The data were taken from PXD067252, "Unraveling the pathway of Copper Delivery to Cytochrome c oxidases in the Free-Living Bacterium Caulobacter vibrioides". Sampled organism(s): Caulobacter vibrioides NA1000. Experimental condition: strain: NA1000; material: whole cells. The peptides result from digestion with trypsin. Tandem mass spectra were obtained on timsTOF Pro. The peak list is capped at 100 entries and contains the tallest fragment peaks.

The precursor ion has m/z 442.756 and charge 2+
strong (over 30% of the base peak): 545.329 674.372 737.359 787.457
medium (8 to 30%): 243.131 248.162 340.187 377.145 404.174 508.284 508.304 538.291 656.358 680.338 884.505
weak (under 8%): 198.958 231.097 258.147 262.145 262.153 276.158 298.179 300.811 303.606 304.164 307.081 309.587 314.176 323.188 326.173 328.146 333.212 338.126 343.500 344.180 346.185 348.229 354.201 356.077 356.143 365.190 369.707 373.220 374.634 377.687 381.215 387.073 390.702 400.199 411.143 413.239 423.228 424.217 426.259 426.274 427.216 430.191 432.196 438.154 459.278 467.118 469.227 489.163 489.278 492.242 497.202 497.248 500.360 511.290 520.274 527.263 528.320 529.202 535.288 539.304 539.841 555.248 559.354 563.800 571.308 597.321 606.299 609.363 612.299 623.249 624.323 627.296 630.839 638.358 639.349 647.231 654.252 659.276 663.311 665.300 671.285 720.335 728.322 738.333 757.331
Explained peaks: 248.16 (y2); 545.33 (y5); 674.37 (y6); 787.46 (y7); 340.19 (b3); 538.29 (b5); 426.27 (y4-H2O); 656.36 (y6-H2O); 423.23 (b4-H2O); 520.27 (b5-H2O); 884.51 (precursor); 298.18 (TPV internal); 326.17 (LET-H2O internal); 344.18 (LET internal); 427.22 (ETPV internal)
Proposed peptides:
* PLETPVTK (confidence 98%)
Molecular formula: C40H69N9O13
Theoretical neutral mass: 883.5015 Da
Backbone bonds with an ion: 5 of 7
Protein's organism: Caulobacter vibrioides
Cleavage: one end was not made by the enzyme
Order not fixed by the main ion series: T4-P5, T7-K8